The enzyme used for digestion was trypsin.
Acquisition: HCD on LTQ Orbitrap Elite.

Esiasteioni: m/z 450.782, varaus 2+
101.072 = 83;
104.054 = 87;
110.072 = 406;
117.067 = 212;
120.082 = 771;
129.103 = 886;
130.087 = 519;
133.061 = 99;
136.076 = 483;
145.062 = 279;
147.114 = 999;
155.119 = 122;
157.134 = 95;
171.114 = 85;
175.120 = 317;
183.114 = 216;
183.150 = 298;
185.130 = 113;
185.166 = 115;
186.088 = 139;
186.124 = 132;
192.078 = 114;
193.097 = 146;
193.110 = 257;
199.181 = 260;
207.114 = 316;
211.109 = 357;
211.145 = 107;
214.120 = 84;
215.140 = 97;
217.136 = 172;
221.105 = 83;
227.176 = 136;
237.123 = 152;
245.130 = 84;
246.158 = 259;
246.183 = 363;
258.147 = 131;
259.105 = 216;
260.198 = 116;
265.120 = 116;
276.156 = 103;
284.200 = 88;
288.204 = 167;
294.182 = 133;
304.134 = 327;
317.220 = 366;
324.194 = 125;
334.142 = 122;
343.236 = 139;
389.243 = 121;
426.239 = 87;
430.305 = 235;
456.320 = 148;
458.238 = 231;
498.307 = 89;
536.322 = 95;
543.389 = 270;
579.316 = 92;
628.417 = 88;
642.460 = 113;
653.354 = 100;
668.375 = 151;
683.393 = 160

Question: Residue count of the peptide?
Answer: A total of 9 residues.

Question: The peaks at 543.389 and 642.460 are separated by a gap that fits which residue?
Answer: The spacing comes out at 99.071. That corresponds to valine (V), residue mass 99.068.

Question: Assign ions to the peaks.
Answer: 147.11 is y1; 260.20 is y2; 317.22 is y3; 430.31 is y4; 543.39 is y5; 642.46 is y6; 145.06 is b2; 259.11 is b3; 129.10 is y1-H2O; 130.09 is y1-NH3; 117.07 is a2; 284.20 is LIG internal

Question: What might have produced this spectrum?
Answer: SGNVLIGLK, secure

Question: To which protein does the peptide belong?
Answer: Bifunctional aminoimidazole ribotide synthase/glycinamide ribotide synthase (ADE5:7, A0A1D8PE67), residues 624 to 632.

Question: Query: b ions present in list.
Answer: b2 and b3.